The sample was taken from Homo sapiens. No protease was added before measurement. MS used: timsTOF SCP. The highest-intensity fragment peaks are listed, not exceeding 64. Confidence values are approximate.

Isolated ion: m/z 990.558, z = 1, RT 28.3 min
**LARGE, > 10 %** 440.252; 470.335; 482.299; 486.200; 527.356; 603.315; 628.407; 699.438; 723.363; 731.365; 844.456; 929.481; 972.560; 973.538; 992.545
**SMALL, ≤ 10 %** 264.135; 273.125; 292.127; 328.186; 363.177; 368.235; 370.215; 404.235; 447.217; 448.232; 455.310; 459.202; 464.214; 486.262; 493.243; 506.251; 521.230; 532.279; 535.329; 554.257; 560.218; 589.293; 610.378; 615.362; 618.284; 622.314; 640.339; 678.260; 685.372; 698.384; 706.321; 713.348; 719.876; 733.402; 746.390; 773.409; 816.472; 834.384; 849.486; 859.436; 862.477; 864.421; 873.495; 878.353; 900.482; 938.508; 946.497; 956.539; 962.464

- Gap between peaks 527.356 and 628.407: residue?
  Observed difference: 101.051. Matching residue: threonine (T). Residue mass: 101.048.

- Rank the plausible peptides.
  QYATGPLLK, probability 0.99

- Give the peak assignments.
  264.14 a(2), 292.13 b(2), 363.18 b(3), 464.21 b(4), 470.34 y(4), 493.24 a(5), 521.23 b(5), 527.36 y(5), 610.38 y(6)-18, 618.28 b(6), 628.41 y(6), 699.44 y(7), 713.35 b(7)-18, 731.37 b(7), 844.46 b(8), 862.48 y(8), 972.56 precursor-18, 973.54 precursor-17

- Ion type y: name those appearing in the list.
  y4, y5, y6, y7 and y8.

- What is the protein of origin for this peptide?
  Thioredoxin reductase-like selenoprotein T (SELENOT, P62341), residues 34 to 42.

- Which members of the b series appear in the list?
  b2, b3, b4, b5, b6, b7 and b8.

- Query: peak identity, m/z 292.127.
  It is b(2) at m/z 292.127: the first 2 residues (QY), charge 1+.